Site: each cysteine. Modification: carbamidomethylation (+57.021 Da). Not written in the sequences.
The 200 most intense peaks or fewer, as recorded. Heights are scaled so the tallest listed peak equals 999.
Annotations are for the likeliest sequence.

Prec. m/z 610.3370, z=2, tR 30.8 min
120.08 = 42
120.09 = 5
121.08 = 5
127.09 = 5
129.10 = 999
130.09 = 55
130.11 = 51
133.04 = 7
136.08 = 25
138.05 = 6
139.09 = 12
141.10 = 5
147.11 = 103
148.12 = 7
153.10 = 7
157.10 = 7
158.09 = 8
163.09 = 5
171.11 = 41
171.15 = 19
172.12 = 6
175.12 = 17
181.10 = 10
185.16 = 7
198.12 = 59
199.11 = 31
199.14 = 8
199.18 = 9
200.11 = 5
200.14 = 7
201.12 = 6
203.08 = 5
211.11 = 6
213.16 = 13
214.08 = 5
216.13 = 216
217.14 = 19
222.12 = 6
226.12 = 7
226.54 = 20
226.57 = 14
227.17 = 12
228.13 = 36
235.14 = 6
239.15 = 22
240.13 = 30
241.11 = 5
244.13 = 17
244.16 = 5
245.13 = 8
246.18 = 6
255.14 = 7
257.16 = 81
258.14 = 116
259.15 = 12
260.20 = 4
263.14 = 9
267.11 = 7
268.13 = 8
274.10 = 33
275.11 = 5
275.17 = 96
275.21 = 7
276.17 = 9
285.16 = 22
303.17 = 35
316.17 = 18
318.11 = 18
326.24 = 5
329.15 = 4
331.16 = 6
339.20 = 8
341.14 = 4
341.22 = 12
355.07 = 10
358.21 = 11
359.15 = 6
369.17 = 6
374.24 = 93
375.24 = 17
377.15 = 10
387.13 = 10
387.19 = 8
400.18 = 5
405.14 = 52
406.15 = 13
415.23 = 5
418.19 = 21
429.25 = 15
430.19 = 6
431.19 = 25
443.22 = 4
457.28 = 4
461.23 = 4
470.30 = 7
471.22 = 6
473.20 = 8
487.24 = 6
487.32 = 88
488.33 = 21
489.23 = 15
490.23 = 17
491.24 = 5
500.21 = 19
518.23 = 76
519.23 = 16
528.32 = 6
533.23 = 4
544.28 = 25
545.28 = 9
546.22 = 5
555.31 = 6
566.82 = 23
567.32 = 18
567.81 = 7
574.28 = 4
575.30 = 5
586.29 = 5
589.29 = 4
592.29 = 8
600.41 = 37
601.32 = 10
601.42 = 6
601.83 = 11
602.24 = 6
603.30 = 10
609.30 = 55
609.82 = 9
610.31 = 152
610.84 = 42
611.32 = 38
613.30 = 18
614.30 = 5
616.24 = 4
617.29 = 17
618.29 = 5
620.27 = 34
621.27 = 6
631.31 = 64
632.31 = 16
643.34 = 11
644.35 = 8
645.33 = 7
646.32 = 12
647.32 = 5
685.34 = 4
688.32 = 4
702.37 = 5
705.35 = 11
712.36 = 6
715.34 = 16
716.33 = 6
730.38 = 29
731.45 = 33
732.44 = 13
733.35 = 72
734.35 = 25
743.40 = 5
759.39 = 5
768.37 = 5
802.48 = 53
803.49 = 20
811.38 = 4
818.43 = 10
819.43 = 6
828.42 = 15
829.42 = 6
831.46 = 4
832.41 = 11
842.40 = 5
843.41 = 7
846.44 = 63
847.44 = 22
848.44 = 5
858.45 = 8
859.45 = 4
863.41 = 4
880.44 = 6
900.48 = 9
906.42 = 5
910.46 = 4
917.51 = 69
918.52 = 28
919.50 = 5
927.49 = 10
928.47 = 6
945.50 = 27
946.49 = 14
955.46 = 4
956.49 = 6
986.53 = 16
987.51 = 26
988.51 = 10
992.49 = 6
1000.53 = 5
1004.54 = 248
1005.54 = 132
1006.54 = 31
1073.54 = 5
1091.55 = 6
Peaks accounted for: 147.11 y1 +K, 275.17 y2 +Q, 374.24 y3 +V, 487.32 y4 +L, 600.41 y5 +I, 731.45 y6 +M, 802.48 y7 +A, 917.51 y8 +D, 1004.54 y9 +S, 566.82 y10²⁺ +K, 216.13 b2 +SK, 303.17 b3 +S, 418.19 b4 +D, 489.23 b5 +A, 620.27 b6 +M, 733.35 b7 +I, 846.44 b8 +L, 945.50 b9 +V, 129.10 y1-H2O, 130.09 y1-NH3, 257.16 y2-H2O, 258.14 y2-NH3, 470.30 y4-NH3, 900.48 y8-NH3, 986.53 y9-H2O, 987.51 y9-NH3, 198.12 b2-H2O, 199.11 b2-NH3, 285.16 b3-H2O, 400.18 b4-H2O, 471.22 b5-H2O, 715.34 b7-H2O, 828.42 b8-H2O, 927.49 b9-H2O, 928.47 b9-NH3, 461.23 a5, 601.83 p-NH3²⁺, 185.16 internal LV-CO, 199.18 internal IL-CO, 200.14 internal VQ-CO, 203.08 internal AM, 213.16 internal LV, 217.14 internal MI-CO, 227.17 internal IL, 228.13 internal VQ, 245.13 internal MI, 274.10 internal SDA, 316.17 internal AMI, 318.11 internal DAM, 326.24 internal ILV, 341.22 internal LVQ, 358.21 internal MIL, 405.14 internal SDAM, 429.25 internal AMIL, 431.19 internal DAMI, 130.11 y1-H2O M+1, 148.12 y1 M+1, 200.11 b2-NH3 M+1, 259.15 y2-NH3 M+1, 275.11 internal SDA M+1, 276.17 y2 M+1, 375.24 y3 M+1, 406.15 internal SDAM M+1, 488.33 y4 M+1, 567.32 y10²⁺ M+1, 734.35 b7 M+1, 803.49 y7 M+1, 829.42 b8-H2O M+1, 847.44 b8 M+1, 848.44 b8 M+2, 918.52 y8 M+1, 988.51 y9-NH3 M+1, 1005.54 y9 M+1, 1006.54 y9 M+2
ID: SKSDAMILVQK [0.99]
Modified residues: none
Error: -3.9 ppm
Intensity explained: 70%
Backbone bonds with an ion: 10 of 10
Protein match: Diguanylate cyclase (GGDEF) domain-containing protein (Ferpe_0472, H9UAR8)
Protein positions: 486-496
Precursor neutral mass: 1218.659 Da
Order not fixed by the main ion series: none

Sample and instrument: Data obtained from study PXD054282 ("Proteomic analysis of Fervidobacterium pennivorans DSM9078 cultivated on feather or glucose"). Source species: Fervidobacterium pennivorans DSM 9078. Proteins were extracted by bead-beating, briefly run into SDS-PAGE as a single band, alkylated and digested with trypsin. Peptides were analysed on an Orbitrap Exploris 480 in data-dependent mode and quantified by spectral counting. Sample conditions: strain: DSM 9078; genome: CP003260. Proteins were cut into peptides with trypsin. The spectra were recorded on Orbitrap Exploris 480.